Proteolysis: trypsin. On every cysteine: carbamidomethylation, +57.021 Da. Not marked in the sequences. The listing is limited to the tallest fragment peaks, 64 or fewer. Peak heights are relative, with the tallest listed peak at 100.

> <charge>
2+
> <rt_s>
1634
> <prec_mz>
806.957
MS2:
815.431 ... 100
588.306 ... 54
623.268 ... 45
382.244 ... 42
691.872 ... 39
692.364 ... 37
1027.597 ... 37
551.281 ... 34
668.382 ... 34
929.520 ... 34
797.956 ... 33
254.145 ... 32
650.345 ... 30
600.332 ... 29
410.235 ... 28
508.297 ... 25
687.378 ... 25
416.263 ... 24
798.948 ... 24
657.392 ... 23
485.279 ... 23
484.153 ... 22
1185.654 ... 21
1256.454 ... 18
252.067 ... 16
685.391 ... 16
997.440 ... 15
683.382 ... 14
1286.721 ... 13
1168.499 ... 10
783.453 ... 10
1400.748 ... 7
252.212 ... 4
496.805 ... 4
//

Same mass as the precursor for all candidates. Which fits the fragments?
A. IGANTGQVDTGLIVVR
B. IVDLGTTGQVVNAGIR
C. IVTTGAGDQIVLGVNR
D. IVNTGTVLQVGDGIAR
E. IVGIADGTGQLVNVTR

Option D.

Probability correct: 0.99
Interpreted peaks:
410.235 b4-H2O
416.263 y4
485.279 b5
588.306 y6
657.392 a7
685.391 b7
687.378 y7
691.872 y14-H2O 2+
692.364 y14-NH3 2+
797.956 p-H2O 2+
815.431 y8
1027.597 y10
1185.654 y12
1286.721 y13
1400.748 y14